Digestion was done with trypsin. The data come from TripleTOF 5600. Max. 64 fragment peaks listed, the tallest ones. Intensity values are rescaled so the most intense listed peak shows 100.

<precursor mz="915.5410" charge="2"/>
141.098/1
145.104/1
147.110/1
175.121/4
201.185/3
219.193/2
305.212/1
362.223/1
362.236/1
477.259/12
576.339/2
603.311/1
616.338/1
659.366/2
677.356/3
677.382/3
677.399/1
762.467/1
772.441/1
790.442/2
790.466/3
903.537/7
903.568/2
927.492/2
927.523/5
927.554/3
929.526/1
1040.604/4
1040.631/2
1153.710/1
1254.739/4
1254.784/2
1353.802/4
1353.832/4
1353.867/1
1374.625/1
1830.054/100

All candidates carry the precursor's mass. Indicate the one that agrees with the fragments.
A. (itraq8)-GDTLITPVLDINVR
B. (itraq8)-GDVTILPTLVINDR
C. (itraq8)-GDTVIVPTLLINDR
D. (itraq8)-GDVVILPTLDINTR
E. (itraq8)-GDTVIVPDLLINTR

Choose B, (itraq8)-GDVTILPTLVINDR. Matched b and y ions: 6 for A, 14 for B, 9 for C, 7 for D and 9 for E.

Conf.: high, 99%
Fragment annotation: {"y1": 175.121, "whole tag": 305.212, "b1": 362.236, "b2": 477.259, "b3": 576.339, "y5": 616.338, "b4-H2O": 659.366, "b4": 677.382, "y12²⁺": 677.399, "a5": 762.467, "b5-H2O": 772.441, "b5": 790.466, "b6": 903.537, "y8": 927.523, "y9": 1040.604, "y10": 1153.710, "y11": 1254.739, "y12": 1353.802, "precursor": 1830.054}